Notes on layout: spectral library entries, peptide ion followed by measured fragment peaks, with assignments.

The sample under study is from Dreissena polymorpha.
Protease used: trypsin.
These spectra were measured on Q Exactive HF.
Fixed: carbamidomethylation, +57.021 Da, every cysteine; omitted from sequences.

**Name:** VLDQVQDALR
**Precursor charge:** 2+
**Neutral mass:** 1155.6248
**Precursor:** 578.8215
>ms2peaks
84.045:6 immonium Q-NH3
86.097:100 immonium L/I
110.072:12
120.081:9
129.102:28
136.076:9
173.128:20
175.119:23 y1
183.149:11
185.165:71 a2
213.160:40 b2
244.093:10 int DQ
304.960:11
306.124:11
357.173:7
359.240:29 y3
445.160:8
468.291:8
474.270:8 y4
602.327:27 y5
656.257:10
658.427:9
701.390:26 y6
829.451:27 y7
944.478:83 y8
$$$$
Confidence: 0.99

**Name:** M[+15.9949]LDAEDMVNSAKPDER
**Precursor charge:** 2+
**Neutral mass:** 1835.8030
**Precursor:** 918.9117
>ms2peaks
129.102:10
138.055:5
169.133:19
175.119:26 y1
197.129:9 b2-CH4SO
214.386:6
233.132:39 a2
261.126:30 b2
284.122:3
304.161:100 y2
312.154:11 b3-CH4SO
316.115:9 int DAE
376.155:19 b3
377.153:3
383.192:5 b4-CH4SO
431.141:4 int DAED
447.189:11 b4
516.240:72 y4
644.339:19 y5
673.246:3 b6-H2O
691.259:11 b6
715.372:12 y6
731.335:5 y13²⁺
788.843:3 y14²⁺
802.408:17 y7
822.299:3 b7
886.909:17 parent-CH4SO²⁺
899.420:10 y8-NH3
916.450:47 y8
1015.516:24 y9
1146.551:26 y10
1261.580:25 y11
1390.617:22 y12
1461.651:13 y13
1576.673:18 y14
$$$$
Confidence: 0.99

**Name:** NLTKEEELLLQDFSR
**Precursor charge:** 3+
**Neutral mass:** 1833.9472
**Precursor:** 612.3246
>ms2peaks
129.102:32
130.086:3
131.118:4
136.076:17
147.113:8
155.118:10
158.092:11 y1-NH3
175.119:41 y1
183.113:11
197.129:4
199.181:19 int LL-CO
200.139:41 a2
201.123:14
216.098:7 int QD-CO
219.149:3
227.176:6 int LL
228.135:24 b2
229.118:4
230.150:9 int TK
235.107:7 int FS
242.150:9 int LQ
243.134:4 int EL
244.094:10 int QD
245.124:11 y2-NH3
247.143:4
262.151:9 y2
263.104:4 int DF
317.651:13 y5-H2O²⁺
355.069:7
356.069:8
357.067:12
357.175:4 int LQD
388.133:4 int EEE
409.220:68 y3
501.222:3 int EEEL
516.228:6 int KEEE
524.247:61 y4
571.826:7
586.320:7 b5
617.271:11
629.319:14
634.297:15 y5-H2O
635.279:29 y5-NH3
635.380:4
652.305:100 y5
712.352:10
715.365:8 b6
730.359:24
748.362:8 y6-NH3
756.368:3
765.388:91 y6
777.728:4
826.407:7
843.446:11
844.406:35 b7
869.445:3
878.476:33 y7
880.463:4
939.477:9 b8-H2O
940.463:3 b8-NH3
957.487:29 b8
1006.515:6
1070.569:8 b9
1121.591:6
$$$$
Confidence: 0.99

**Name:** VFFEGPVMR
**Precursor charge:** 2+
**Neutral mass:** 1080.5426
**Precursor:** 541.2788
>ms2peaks
84.081:4
86.097:18
104.054:5 immonium M
110.071:5
112.087:1 immonium R-NH3
120.081:100 immonium F
127.086:1 int GP-CO
129.102:7
130.065:3
136.076:4
147.113:3
155.081:3 int GP
159.092:15
169.133:1 int PV-CO
175.119:15 y1
181.098:5
187.087:1
187.144:1
197.128:1 int PV
219.149:63 a2
234.145:1
246.156:4
247.144:24 b2
249.123:10 int FE-CO
254.150:3 int GPV
258.098:3
267.149:11 int FF-CO
275.125:5
277.119:6 int FE
289.133:4 y2-NH3
295.144:4 int FF
306.159:3 y2
320.161:1
337.188:1
361.184:3
383.202:1
456.263:8
476.252:1
485.253:1 y4-NH3
502.278:10 y4
513.773:3
530.262:1
559.302:52 y5
573.306:3
652.365:3
670.335:5 y6-H2O
673.342:2
688.344:28 y6
818.392:3 y7-NH3
835.412:60 y7
982.481:8 y8
$$$$
Confidence: 0.99

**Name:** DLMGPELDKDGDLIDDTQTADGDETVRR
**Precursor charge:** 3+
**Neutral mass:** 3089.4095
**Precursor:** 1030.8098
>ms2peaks
229.119:55 b2
284.122:15 int GPE
330.146:8
330.692:64 y5²⁺
360.159:10 b3
416.717:100 y7²⁺
474.232:9 y8²⁺
503.264:9
512.239:11
612.382:53
613.385:85
660.372:12 y5
674.822:51 y12²⁺
732.337:10 y13²⁺
732.836:31
832.429:44 y7
892.085:27
902.927:31 y16²⁺
905.746:9
911.103:58
927.405:9
954.782:11
955.117:43
987.463:9
988.959:48 y18²⁺
992.465:13 y27³⁺
1009.017:10
1025.466:10
1046.472:14 y19²⁺
1046.967:25 y19²⁺ isotope
1102.525:14 y10-NH3
1110.520:29 y20²⁺
1127.559:10
1168.029:13 y21²⁺
1168.540:27 y21²⁺ isotope
1224.568:22 y22²⁺
1337.618:14 y24²⁺
1357.610:10 y25-NH3²⁺
1366.137:25 y25²⁺
1743.765:9
1805.873:9
$$$$
Confidence: 0.99